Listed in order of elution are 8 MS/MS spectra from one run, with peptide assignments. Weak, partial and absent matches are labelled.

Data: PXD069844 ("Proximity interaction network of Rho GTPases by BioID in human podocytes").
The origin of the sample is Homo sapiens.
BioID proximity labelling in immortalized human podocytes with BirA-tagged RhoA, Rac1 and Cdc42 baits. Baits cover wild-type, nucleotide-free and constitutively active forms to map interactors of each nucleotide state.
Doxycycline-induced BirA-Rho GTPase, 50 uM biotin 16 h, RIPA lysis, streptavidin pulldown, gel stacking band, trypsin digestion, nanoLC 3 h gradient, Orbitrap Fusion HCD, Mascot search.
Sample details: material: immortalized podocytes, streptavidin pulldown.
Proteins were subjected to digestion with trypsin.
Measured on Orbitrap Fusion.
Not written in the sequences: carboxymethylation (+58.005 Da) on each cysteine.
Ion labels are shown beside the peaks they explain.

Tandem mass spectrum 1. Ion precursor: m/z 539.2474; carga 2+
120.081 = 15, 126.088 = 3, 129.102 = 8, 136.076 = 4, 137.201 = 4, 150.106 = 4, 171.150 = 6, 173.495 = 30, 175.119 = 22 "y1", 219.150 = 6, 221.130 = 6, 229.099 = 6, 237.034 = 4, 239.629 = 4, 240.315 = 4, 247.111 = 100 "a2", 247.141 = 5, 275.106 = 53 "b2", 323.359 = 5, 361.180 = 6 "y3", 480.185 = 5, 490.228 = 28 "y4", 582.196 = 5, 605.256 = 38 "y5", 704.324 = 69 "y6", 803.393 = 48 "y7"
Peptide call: CLVVDEADR (99%)
Modifications: only the fixed ones
Calculated mass: 1076.4808 Da
Bonds covered: 6 of 8
Species: Homo sapiens

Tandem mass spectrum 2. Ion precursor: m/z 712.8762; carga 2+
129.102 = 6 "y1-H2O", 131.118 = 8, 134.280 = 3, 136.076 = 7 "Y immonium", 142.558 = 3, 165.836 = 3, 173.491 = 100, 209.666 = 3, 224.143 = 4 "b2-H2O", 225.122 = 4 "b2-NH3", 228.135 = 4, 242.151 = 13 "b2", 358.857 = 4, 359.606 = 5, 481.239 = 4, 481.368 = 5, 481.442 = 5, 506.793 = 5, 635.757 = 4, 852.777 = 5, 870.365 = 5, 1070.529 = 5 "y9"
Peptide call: LQLCYQLTTVGK (60%)

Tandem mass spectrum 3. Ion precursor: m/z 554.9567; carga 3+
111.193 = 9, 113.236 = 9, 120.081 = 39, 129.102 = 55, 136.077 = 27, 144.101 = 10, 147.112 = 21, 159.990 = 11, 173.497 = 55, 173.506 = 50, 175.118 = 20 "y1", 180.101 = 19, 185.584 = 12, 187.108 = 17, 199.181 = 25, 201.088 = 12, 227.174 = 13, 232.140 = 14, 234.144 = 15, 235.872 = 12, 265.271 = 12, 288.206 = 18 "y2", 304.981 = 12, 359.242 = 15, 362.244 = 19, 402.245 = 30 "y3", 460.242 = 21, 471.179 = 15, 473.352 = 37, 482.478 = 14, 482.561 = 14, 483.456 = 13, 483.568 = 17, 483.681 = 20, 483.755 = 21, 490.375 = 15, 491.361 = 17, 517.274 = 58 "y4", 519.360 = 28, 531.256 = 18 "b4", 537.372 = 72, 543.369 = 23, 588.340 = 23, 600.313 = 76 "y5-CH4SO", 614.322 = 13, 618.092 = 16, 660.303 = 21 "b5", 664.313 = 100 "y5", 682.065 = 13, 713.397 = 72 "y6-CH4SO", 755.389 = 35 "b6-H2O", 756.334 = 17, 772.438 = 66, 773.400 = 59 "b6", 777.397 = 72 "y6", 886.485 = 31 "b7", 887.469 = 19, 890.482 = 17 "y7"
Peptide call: CQKLELLLM[Oxidation]DNLR (99%)
Modifications: oxidation on M9
Calculated mass: 1661.8481 Da
Bonds covered: 9 of 12
Species: Homo sapiens

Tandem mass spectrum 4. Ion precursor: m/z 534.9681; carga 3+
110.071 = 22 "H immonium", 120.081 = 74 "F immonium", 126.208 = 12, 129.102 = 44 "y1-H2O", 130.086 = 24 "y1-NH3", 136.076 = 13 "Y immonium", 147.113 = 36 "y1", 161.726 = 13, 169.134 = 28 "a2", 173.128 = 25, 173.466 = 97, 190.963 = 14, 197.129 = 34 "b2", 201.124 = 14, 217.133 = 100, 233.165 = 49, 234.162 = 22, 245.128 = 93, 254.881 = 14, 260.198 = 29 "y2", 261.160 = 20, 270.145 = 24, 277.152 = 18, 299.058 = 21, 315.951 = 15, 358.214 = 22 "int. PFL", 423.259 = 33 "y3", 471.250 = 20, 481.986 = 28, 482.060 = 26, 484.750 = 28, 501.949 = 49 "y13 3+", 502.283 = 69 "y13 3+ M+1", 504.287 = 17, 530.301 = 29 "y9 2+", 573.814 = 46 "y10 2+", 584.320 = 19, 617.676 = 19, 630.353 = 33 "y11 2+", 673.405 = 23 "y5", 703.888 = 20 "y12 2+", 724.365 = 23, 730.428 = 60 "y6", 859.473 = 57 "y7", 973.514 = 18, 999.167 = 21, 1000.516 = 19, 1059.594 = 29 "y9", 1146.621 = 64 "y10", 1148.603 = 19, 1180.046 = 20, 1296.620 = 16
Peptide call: VPFLSSLEGHIYLK (99%)
Modifications: none
Calculated mass: 1601.8817 Da
Bonds covered: 11 of 13
Species: Homo sapiens

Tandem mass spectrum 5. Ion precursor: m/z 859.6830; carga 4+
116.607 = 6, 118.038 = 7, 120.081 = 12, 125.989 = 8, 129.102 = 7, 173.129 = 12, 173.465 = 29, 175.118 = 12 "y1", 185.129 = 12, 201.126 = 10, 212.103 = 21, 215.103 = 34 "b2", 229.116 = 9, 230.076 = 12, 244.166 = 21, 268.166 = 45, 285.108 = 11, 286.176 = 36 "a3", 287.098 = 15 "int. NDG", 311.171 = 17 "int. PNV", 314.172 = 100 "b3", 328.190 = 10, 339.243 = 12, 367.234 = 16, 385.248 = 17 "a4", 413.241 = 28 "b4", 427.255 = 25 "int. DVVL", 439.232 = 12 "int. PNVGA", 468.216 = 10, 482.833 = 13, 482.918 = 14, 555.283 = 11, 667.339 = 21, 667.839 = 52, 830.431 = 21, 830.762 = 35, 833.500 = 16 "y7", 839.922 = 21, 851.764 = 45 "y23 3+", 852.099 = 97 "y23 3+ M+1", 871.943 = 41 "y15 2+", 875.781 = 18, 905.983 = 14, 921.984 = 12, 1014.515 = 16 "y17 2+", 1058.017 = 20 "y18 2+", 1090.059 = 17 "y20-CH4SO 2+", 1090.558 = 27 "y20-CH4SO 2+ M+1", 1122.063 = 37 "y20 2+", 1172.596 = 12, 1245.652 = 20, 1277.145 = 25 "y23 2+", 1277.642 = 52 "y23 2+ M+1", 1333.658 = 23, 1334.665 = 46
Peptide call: VDVVLNDGAPNVGASWVHDAYSQAHLTLM[Oxidation]ALR (90%)
Modifications: oxidation on M29
Calculated mass: 3434.7041 Da
Bonds covered: 10 of 31
Species: Homo sapiens

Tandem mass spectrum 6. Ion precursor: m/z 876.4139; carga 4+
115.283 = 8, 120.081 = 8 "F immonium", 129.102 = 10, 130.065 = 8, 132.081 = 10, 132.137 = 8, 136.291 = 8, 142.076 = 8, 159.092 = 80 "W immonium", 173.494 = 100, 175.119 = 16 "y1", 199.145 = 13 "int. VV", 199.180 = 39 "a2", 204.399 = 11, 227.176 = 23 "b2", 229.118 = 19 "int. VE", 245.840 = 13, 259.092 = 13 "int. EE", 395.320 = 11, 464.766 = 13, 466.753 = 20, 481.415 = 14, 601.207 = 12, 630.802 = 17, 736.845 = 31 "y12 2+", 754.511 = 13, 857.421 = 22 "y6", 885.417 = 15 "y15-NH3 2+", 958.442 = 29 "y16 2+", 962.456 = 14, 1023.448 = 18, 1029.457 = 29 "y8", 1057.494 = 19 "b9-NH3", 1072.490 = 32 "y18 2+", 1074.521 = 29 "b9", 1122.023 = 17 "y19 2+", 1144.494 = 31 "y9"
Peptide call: LITETNCQLWVVEEQSVSQIDGDFEDYKR (90%)
Modifications: only the fixed ones
Calculated mass: 3501.6246 Da
Bonds covered: 10 of 28
Species: Homo sapiens

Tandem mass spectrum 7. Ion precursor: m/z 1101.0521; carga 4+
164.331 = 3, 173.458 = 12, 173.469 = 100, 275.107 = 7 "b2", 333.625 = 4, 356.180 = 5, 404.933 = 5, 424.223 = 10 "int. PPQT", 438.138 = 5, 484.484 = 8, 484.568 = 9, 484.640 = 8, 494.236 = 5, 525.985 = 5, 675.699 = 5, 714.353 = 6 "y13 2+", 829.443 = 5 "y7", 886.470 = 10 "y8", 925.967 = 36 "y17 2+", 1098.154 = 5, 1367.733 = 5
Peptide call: CLVIDDQLNILPISSHVATM[Oxidation]EALPPQTPDESLGPSDLELR (60%)

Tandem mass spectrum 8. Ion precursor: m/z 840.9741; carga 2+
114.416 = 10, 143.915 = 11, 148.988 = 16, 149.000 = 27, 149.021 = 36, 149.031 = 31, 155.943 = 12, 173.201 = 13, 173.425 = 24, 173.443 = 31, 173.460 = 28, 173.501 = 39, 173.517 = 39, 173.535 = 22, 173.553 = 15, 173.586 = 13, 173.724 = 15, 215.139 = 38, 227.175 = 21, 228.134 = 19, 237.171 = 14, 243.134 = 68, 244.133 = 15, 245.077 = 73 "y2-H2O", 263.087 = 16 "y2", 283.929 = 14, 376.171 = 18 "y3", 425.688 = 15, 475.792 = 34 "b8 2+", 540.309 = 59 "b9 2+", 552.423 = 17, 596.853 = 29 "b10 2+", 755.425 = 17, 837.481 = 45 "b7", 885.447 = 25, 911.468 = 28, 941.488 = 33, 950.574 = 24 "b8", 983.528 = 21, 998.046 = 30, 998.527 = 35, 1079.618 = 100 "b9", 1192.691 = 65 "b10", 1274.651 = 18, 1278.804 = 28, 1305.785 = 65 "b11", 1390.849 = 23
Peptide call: VRLPLEELELLLED (90%)
Modifications: none
Calculated mass: 1679.9346 Da
Bonds covered: 6 of 13
Species: Homo sapiens